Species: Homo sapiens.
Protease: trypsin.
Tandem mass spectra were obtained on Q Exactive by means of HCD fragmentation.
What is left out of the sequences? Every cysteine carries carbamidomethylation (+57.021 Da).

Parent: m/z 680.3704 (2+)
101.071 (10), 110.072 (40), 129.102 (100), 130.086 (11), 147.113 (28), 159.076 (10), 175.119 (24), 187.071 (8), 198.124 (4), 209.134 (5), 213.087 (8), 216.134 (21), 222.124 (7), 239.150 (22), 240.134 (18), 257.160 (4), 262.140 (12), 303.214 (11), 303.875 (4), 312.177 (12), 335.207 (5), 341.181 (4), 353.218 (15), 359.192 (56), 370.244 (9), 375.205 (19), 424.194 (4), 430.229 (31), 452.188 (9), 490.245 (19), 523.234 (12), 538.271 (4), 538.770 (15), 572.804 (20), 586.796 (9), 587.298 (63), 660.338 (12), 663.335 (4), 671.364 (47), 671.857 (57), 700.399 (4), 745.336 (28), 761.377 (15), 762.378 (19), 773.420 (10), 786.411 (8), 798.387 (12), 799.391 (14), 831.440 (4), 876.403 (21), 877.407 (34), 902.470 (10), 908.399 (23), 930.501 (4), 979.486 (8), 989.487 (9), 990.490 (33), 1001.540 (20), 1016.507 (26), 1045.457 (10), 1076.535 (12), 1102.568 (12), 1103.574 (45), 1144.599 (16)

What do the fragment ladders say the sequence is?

From precursor m/z 680.3704 and charge 2+, the neutral mass comes to 1358.726 Da.

y series, read from the C-terminus, starting from water plus a proton (19.018):
y1 147.113: +128.095 = K
y2 262.140: +115.027 = D
y3 359.192: +97.052 = P
y4 430.229: +71.037 = A
y6 660.338: +230.109 = maybe E + T, or M + V; order not shown
y7 773.420: +113.082 = L/I
y8 902.470: +129.050 = E
y9 1016.507: +114.037 = N
y10 1144.599: +128.092 = K
Step from the last y ion to MH+: 215.13 = maybe K + S; order not shown

Reading the b ions from the N-terminus, with a proton (1.007) as the start:
b2 216.134: +215.127 = maybe K + S; order not shown
b? 700.399: +484.265 = a gap that this step does not resolve
b? 831.440: +131.041 = M
b? 930.501: +99.061 = V
b? 1001.540: +71.039 = A
Difference between MH+ less water and the last b ion: 340.18 = a gap that this step does not resolve

Putting the steps together: <gap 215.127>KNELMVAPDK. This is not a full sequence. L is written for L/I.

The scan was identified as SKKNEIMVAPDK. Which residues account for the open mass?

Gap 215.127 -> SK (215.127)
Its calculated mass is 1358.723 Da, and the precursor gives 1358.726.

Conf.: confident, 99%
Annotated peaks: y1-H2O = 129.102, prec-NH3^2+ = 671.857, y3 = 359.192, prec-H2O^2+ = 671.364, y4 = 430.229, y1 = 147.113, y9 = 1016.507, b2 = 216.134, b9 = 1001.540, y10^2+ = 572.804, y10 = 1144.599, y6 = 660.338, y2 = 262.140, y1-NH3 = 130.086, y8 = 902.470, y7 = 773.420, b8 = 930.501, b6 = 700.399, y3-H2O = 341.181, b2-H2O = 198.124, b7 = 831.440